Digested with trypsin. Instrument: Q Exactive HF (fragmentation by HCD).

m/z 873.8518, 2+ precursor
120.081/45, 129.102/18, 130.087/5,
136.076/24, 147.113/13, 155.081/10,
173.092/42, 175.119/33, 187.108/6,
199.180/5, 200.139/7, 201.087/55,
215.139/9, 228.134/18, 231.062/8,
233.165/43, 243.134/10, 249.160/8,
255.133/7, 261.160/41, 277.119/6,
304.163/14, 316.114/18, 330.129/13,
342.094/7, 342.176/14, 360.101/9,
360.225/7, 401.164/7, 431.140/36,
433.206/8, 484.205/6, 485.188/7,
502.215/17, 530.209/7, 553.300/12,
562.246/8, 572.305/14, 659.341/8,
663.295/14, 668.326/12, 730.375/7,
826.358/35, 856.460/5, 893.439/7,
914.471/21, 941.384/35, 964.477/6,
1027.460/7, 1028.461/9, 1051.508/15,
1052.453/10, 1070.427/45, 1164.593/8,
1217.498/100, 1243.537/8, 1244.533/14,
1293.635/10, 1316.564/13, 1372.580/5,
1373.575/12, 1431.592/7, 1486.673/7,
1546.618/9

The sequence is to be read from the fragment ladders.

The precursor ion (m/z 873.8518, charge 2+) has a neutral mass of 1745.689 Da.

y fragments, read from the C-terminus, starting with one water and one proton (19.018):
y1 175.119: +156.101 = R
y2 304.163: +129.044 = E
y3 433.206: +129.043 = E
y4 562.246: +129.040 = E
y5 663.295: +101.049 = T
y6 826.358: +163.063 = Y
y7 941.384: +115.026 = D
y8 1070.427: +129.043 = E
y9 1217.498: +147.071 = F
y10 1316.564: +99.066 = V
y11 1431.592: +115.028 = D
y12 1546.618: +115.026 = D
MH+ exceeds the last y ion by 200.08, corresponding to tentatively A + E, order unknown

In the b series, reading runs from the N-terminus and begins at a proton (1.007):
b2 201.087: +200.080 = tentatively A + E, order unknown
b3 316.114: +115.027 = D
b4 431.140: +115.026 = D
b5 530.209: +99.069 = V

Sequence with mass gaps: <200.080>DDVFEDYTEEER.

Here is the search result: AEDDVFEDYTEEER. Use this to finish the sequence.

200.080 Da is AE, whose residues add up to 200.080.
The peptide's calculated mass is 1745.690 Da.

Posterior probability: 99%
Annotation:
immonium F	120.081
immonium Y	136.076
a2	173.092
y1	175.119
b2	201.087
int. DD	231.062
int. FE	277.119
y2	304.163
b3	316.114
int. DDV	330.129
int. EDD-H2O	342.094
int. EDD	360.101
b4	431.140
y3	433.206
a5	502.215
b5	530.209
y4	562.246
y5	663.295
y6	826.358
y7	941.384
y8	1070.427
y9	1217.498
y10	1316.564
y11	1431.592
y12	1546.618